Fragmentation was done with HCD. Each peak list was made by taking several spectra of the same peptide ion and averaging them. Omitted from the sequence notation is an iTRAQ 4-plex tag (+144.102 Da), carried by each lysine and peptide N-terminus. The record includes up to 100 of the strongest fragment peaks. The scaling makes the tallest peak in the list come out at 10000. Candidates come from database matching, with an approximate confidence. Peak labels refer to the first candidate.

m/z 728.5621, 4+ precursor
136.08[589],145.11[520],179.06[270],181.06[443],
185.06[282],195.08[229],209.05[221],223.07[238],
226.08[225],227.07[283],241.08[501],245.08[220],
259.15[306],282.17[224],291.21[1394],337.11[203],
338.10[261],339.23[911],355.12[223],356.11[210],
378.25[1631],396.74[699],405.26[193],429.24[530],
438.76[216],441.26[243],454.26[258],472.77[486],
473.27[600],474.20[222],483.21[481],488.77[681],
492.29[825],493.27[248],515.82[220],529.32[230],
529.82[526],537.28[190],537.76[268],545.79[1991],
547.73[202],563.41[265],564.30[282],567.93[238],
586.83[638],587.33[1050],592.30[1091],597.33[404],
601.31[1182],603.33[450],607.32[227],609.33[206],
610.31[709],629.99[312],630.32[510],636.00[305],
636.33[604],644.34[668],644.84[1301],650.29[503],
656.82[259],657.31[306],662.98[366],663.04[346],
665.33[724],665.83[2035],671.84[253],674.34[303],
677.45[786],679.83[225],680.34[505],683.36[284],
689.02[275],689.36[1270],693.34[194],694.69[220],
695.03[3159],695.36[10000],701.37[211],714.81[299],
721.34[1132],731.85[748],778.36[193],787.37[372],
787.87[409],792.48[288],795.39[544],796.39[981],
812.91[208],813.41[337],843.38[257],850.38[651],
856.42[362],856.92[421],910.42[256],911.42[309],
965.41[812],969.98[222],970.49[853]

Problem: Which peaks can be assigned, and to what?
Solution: {"immonium Y": 136.08, "whole tag": 145.11, "b1": 282.17, "y1": 291.21, "y3++": 339.23, "y4++": 396.74, "b2": 429.24, "y5++": 454.26, "b6-H2O++": 474.20, "b6++": 483.21, "y6-H3PO4++": 488.77, "y6++": 537.76, "y7-H3PO4++": 545.79, "b7++": 547.73, "y2": 563.41, "a3": 564.30, "b3": 592.30, "y8-H3PO4++": 610.31, "y8-H2O++": 650.29, "y9-H3PO4++": 674.34, "y3": 677.45, "a4": 693.34, "y9-NH3++": 714.81, "b4": 721.34, "y10-H3PO4++": 731.85, "y4": 792.48, "b5": 850.38, "b6": 965.41}

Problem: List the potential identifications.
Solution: HFYEEDEQEDQENS[+79.9663]DDNKK
Conf.: almost certain, 99%
Alternatives: none in contention

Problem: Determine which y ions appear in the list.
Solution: y1, y2, y3, y4, y5 and y6.

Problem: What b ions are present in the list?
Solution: b1, b2, b3, b4, b5, b6 and b7.

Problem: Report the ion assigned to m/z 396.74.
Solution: m/z 396.74 is labelled y4++, which refers to the last 4 residues (DNKK), charge 2+.